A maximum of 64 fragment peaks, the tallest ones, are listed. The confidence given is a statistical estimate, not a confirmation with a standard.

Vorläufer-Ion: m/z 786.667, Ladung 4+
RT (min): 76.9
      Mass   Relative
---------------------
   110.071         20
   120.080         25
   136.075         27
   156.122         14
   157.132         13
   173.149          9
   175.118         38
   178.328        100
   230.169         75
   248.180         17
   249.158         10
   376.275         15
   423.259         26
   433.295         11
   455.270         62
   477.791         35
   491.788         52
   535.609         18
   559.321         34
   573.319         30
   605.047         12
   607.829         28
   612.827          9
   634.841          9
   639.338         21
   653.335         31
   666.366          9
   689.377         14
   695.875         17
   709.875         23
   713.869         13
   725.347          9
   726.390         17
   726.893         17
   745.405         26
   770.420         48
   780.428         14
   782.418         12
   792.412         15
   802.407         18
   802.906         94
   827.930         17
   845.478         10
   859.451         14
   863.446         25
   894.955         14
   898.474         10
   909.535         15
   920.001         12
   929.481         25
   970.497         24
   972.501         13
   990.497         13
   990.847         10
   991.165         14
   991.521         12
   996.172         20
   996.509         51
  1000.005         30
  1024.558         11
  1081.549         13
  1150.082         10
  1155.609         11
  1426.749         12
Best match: [+229.1629]-EK[+229.1629]EHYC[+57.0215]LADLASLMDK[+229.1629]TFER
ID confidence: very high, 99%
PTMs: a TMT 6/10/11-plex tag on the N-terminus, a TMT 6/10/11-plex tag on K2, carbamidomethylation on C6 and a TMT 6/10/11-plex tag on K16
Chemical formula: C130[13C]12H226N31[15N]3O41S2
Calculated mass: 3142.6400 Da
Explained intensity: 58%
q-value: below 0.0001
From protein: Small ribosomal subunit protein mS27 (MRPS27, Q92552)
Peak labels: 175.12 y1 +R, 909.54 y5, 455.27 y5(2+), 1024.56 y6 +D, 1155.61 y7 +M, 634.84 y8(2+) +L, 1426.75 y10 +AS, 713.87 y10(2+), 770.42 y11(2+) +L, 827.93 y12(2+) +D, 863.45 y13(2+) +A, 920.00 y14(2+) +L, 1000.01 y15(2+) +C[+57.0215], 1081.55 y16(2+) +Y, 1150.08 y17(2+) +H, 423.26 b3(2+) +[+229.1629]-EK[+229.1629]E, 491.79 b4(2+) +H, 573.32 b5(2+) +Y, 653.34 b6(2+) +C[+57.0215], 709.88 b7(2+) +L, 745.41 b8(2+) +A, 802.91 b9(2+) +D, 535.61 b9(3+), 859.45 b10(2+) +L, 894.96 b11(2+) +A, 898.47 b17(3+), 990.50 b19(3+) +FE, 929.48 b12-18(2+), 782.42 prec-17(4+), 110.07 immonium H, 120.08 immonium F, 136.08 immonium Y, 230.17 cleaved tag

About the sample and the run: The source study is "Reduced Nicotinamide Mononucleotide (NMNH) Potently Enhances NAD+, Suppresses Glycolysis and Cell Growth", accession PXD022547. Sample source (organism): Homo sapiens. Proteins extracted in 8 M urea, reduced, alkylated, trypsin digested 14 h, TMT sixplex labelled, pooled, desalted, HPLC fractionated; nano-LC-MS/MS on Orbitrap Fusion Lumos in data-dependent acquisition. Experimental condition: material: cultured cells. Enzyme used for proteolysis: trypsin. Run on Orbitrap Fusion Lumos, fragmented with HCD.